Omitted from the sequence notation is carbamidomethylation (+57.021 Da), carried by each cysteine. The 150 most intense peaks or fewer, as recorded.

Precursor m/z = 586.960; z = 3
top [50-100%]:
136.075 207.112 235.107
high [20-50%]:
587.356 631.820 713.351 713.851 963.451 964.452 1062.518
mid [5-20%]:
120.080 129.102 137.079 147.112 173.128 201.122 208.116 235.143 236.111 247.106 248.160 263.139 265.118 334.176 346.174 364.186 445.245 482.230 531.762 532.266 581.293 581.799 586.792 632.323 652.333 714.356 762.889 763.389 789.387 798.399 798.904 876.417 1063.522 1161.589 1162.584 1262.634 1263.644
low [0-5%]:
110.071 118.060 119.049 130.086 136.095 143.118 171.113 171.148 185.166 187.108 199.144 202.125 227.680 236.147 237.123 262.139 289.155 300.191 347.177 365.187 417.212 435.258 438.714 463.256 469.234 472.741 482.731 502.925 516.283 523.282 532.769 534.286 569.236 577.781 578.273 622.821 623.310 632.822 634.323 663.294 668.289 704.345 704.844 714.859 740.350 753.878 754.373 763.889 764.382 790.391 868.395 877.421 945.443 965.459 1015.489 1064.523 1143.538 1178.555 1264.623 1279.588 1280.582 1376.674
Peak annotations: y1 = 147.11, y2 = 248.16, y4 = 523.28, y5 = 652.33, y6 = 789.39, y7 = 876.42, y7 2+ = 438.71, y8 = 963.45, y8 2+ = 482.23, y9 = 1062.52, y9 2+ = 531.76, y10 = 1161.59, y10 2+ = 581.29, y11 = 1262.63, y11 2+ = 631.82, y12 2+ = 713.35, y13 2+ = 762.89, y14 2+ = 798.40, b2 = 235.11, b3 = 334.18, y1-H2O = 129.10, y1-NH3 = 130.09, y5-H2O = 634.32, y8-H2O = 945.44, y11-H2O 2+ = 622.82, y11-NH3 2+ = 623.31, y12-H2O 2+ = 704.35, y13-H2O 2+ = 753.88, a2 = 207.11, int(AV-CO) = 143.12, int(AV) = 171.11, int(VV-CO) = 171.15, int(TV-CO) = 173.13, int(VS) = 187.11, int(VV) = 199.14, int(TV) = 201.12, int(VY-CO) = 235.14, int(YT-CO) = 237.12, int(YT-H2O) = 247.11, int(VY) = 263.14, int(YT) = 265.12, int(TVV) = 300.19, int(VYT-H2O) = 346.17, int(VYT) = 364.19, int(VYTV) = 463.26, immonium H = 110.07, immonium F = 120.08, immonium Y = 136.08, immonium Y M+1 = 137.08, int(TV) M+1 = 202.13, a2 M+1 = 208.12, b2 M+1 = 236.11, int(VY-CO) M+1 = 236.15, int(VYT-H2O) M+1 = 347.18, int(VYT) M+1 = 365.19, y8 2+ M+1 = 482.73, y9 2+ M+1 = 532.27, y9 2+ M+2 = 532.77, y10 2+ M+1 = 581.80, y11 2+ M+1 = 632.32, y11 2+ M+2 = 632.82, y12-H2O 2+ M+1 = 704.84, y12 2+ M+1 = 713.85, y12 2+ M+2 = 714.36, y12 2+ M+3 = 714.86, y13-H2O 2+ M+1 = 754.37, y13 2+ M+1 = 763.39, y13 2+ M+2 = 763.89, y6 M+1 = 790.39, y14 2+ M+1 = 798.90, y7 M+1 = 877.42, y8 M+1 = 964.45, y8 M+2 = 965.46, y9 M+1 = 1063.52, y9 M+2 = 1064.52, y10 M+1 = 1162.58, y11 M+1 = 1263.64
Top candidate: YAVYTVVSSHEQFTK (firm)
Formula: C81H119N19O25
Theoretical neutral mass: 1757.8625 Da
Intensity explained: 90%
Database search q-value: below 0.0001
Species: Homo sapiens
Measured neutral mass: 1757.858 Da
Order not fixed by the main ion series: Q12-F13

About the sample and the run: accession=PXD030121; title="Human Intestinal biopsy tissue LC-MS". Source organism: Homo sapiens. Sample conditions: material: colon biopsy tissue; clinical group: severe ulcerative colitis; treatment: none (no infliximab history). The digesting enzyme was trypsin. Precursors were fragmented using HCD; instrument: Orbitrap Exploris 480.